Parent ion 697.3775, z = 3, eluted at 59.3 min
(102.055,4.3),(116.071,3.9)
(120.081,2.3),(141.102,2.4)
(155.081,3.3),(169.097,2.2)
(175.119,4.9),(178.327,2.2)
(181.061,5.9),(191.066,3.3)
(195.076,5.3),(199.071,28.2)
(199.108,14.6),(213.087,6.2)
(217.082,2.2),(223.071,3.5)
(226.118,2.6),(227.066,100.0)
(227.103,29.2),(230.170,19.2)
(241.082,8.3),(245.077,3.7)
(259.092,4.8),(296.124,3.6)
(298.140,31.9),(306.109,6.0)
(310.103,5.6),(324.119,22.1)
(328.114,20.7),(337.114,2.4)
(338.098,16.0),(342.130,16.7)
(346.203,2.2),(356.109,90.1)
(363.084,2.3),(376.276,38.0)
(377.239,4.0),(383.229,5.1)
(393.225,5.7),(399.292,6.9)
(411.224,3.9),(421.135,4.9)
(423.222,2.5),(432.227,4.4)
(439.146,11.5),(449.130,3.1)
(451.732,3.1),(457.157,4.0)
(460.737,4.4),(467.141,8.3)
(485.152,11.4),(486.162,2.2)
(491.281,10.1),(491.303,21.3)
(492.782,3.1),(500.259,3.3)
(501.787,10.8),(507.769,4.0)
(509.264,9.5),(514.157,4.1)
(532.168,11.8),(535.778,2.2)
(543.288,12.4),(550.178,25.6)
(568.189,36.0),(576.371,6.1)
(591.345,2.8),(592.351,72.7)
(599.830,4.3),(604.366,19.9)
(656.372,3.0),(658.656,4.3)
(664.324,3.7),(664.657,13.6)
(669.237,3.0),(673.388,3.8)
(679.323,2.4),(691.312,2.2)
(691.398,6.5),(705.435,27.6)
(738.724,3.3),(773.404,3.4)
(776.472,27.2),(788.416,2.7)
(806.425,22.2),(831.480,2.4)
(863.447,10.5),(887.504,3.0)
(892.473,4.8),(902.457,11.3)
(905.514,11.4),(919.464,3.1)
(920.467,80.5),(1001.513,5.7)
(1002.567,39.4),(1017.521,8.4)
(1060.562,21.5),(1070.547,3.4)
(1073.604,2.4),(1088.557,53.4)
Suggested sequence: [TMT6plex]-FNISN[Deamidated]GGPAPEAITDK[TMT6plex] - confident
Elemental formula: C87[13C]8H150N20[15N]2O30; Precursor mass error: +0.4 ppm; Intensity explained: 47%; Source protein: Phosphoglucomutase-1 (Pgm1, Q9D0F9); Position in protein: 131-146; Species: Mus musculus
Peak annotations: b7 (920.467) | y3 (592.351) | b9 (1088.557) | y7 (1002.567) | y1 (376.276) | int. APE (298.140) | y4 (705.435) | y5 (776.472) | b5 (806.425) | a9 (1060.562) | y2 (491.303) | b3 (604.366) | intact tag (230.170) | y6 (905.514) | b7-18 (902.457) | y7(2+) (501.787) | b6 (863.447) | b2 (491.281) | b8 (1017.521) | b4 (691.398) | a3 (576.371) | a7 (892.473) | immonium E (102.055) | b1 (377.239) | int. PEAI (411.224) | b4-18 (673.388) | b9-18 (1070.547) | y7-18(2+) (492.782) | y6-18 (887.504) | b5-18 (788.416) | int. GPA (226.118) | y8 (1073.604) | immonium F (120.081)

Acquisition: Derived from Mus musculus. The sample: strain: C57BL/6J; material: quadriceps muscle; extract: TiO2 phosphopeptide enrichment (acetyl-lysine flow-through); sex: male; mixed groups: young, aged, aged + Corylin, pooled reference. Enzyme used for proteolysis: trypsin. Instrument used: Orbitrap Fusion Lumos.